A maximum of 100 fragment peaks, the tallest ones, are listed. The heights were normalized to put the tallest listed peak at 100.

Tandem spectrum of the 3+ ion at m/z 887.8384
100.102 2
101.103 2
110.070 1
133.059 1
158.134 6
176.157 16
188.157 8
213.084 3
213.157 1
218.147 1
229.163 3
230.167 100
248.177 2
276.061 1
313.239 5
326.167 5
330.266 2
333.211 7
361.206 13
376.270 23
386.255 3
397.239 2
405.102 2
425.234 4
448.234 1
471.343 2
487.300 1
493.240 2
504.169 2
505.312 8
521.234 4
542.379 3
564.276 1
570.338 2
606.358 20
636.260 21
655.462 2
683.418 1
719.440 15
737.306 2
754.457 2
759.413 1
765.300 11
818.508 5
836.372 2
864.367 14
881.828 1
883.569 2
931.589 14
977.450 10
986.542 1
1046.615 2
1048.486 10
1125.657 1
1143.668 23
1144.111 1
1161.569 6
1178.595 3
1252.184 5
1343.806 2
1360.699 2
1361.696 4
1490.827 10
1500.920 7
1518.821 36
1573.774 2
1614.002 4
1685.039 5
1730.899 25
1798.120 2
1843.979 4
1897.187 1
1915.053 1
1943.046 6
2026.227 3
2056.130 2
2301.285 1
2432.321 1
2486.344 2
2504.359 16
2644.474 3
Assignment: (tmt)-MC(cam)DEVIALK(tmt)PDLVITEK(tmt), 99%
Formula: C110[13C]12H208N23[15N]3O34S2; Calculated mass: 2660.5101 Da; Order taken from the database: none
Peak labels: y1 (376.27); y2 (505.31); y3 (606.36); y4 (719.44); y5 (818.51); y6 (931.59); y7 (1046.62); y8 (1143.67); y9 (1500.92); y10 (1614.00); y11 (1685.04); y12 (1798.12); y13 (1897.19); y14 (2026.23); y16 (2301.29); b1 (361.21); b2 (521.23); b3 (636.26); b4 (765.30); b5 (864.37); b6 (977.45); b7 (1048.49); b8 (1161.57); b9 (1518.82); b11 (1730.90); b12 (1843.98); b13 (1943.05); b14 (2056.13); y2-H2O (487.30); y8-H2O (1125.66); a1 (333.21); a2 (493.24); a4 (737.31); a5 (836.37); a9 (1490.83); a13 (1915.05); precursor-H2O 3+ (881.83); internal PD (213.08); internal VI (213.16); internal C(cam)D (276.06); internal PDL (326.17); internal C(cam)DE (405.10); internal PDLV (425.23); internal LK(tmt) (471.34); internal C(cam)DEV (504.17); internal ALK(tmt) (542.38); internal K(tmt)PD (570.34); internal IALK(tmt) (655.46); internal LK(tmt)PD (683.42); whole tag (230.17)

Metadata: This sample is of Nematostella vectensis origin. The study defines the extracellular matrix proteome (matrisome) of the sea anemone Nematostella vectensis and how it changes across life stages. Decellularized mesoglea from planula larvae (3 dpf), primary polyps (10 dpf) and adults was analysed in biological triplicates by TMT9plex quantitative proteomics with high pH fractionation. Conditions of this sample: material: decellularized mesoglea (extracellular matrix). Proteolysis: trypsin. Data were collected on Q Exactive.